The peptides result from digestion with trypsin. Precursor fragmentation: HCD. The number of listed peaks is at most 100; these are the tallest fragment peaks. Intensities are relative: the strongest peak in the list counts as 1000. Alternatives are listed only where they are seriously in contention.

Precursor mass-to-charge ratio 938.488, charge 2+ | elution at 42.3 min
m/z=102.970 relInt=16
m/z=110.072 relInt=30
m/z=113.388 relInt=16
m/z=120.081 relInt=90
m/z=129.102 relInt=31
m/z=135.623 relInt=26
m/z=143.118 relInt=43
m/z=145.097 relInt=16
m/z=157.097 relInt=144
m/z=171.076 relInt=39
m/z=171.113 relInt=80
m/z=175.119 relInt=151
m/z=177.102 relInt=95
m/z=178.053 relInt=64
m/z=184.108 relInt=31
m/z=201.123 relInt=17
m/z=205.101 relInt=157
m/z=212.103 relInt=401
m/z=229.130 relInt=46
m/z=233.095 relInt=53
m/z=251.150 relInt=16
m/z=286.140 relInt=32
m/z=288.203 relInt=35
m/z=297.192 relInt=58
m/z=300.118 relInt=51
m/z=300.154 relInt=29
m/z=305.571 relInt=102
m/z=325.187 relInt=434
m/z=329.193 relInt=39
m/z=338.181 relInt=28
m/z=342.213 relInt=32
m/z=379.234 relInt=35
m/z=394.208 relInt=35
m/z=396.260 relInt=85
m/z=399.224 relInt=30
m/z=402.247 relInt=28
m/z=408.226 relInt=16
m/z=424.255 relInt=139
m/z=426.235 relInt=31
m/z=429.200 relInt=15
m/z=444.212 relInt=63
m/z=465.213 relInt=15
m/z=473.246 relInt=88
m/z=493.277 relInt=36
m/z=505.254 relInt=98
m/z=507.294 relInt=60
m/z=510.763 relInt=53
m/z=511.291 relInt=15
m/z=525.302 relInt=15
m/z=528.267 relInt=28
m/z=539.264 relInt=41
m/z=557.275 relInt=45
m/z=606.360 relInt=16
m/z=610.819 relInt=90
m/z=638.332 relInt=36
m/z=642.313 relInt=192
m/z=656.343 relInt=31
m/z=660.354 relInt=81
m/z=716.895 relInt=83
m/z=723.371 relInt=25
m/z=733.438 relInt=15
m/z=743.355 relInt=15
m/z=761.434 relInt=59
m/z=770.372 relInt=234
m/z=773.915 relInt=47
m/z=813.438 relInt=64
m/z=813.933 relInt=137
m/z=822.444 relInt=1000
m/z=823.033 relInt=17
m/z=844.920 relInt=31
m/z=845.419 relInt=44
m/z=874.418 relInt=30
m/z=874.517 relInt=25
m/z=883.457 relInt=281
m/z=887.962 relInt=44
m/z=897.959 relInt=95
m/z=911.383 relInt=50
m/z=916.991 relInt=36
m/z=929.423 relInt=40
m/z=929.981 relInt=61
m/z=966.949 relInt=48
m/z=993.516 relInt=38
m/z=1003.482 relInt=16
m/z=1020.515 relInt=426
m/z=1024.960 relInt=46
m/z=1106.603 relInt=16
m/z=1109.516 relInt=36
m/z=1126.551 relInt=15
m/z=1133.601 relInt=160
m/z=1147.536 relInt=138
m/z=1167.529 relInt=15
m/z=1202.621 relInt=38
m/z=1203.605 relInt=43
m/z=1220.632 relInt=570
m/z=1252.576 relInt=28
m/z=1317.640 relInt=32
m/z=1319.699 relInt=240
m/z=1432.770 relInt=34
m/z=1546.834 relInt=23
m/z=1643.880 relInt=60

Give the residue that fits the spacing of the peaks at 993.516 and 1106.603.
Spacing 113.087 -> leucine or isoleucine (L/I), residue mass 113.084.

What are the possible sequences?
TMPNLVSLHLQHCNIR
Probability correct: 99%
Other contenders: n/a

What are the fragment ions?
110.07: Imm-H, 175.12: y1, 184.11: PN-CO internal, 201.12: SL internal, 205.10: a2, 212.10: PN internal, 233.10: b2, 251.15: LH internal, 288.20: y2, 325.19: PNL internal, 338.18: SLH internal, 402.25: y3, 424.26: PNLV internal, 505.25: y4, 510.76: y8^2+, 511.29: PNLVS internal, 539.26: b5-H2O, 557.28: b5, 610.82: y10^2+, 638.33: b6-H2O, 642.31: y5, 656.34: b6, 660.35: y11^2+, 716.90: y12^2+, 770.37: y6, 773.92: y13^2+, 813.44: y14-H2O^2+, 813.93: y14-NH3^2+, 822.44: y14^2+, 883.46: y7, 887.96: y15^2+, 929.98: precursor-NH3^2+, 993.52: b9, 1003.48: y8-NH3, 1020.52: y8, 1106.60: b10, 1133.60: y9, 1202.62: y10-H2O, 1203.61: y10-NH3, 1220.63: y10, 1319.70: y11, 1546.83: y13, 1643.88: y14

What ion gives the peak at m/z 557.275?
Ion: b5. m/z: 557.275. Corresponds to the first 5 residues (TMPNL), charge 1+.

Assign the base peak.
You are looking at y14^2+ at m/z 822.444, which corresponds to the last 14 residues (PNLVSLHLQHCNIR), charge 2+.

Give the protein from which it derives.
Chondroadherin (Chad, O55226), residues 72 to 87.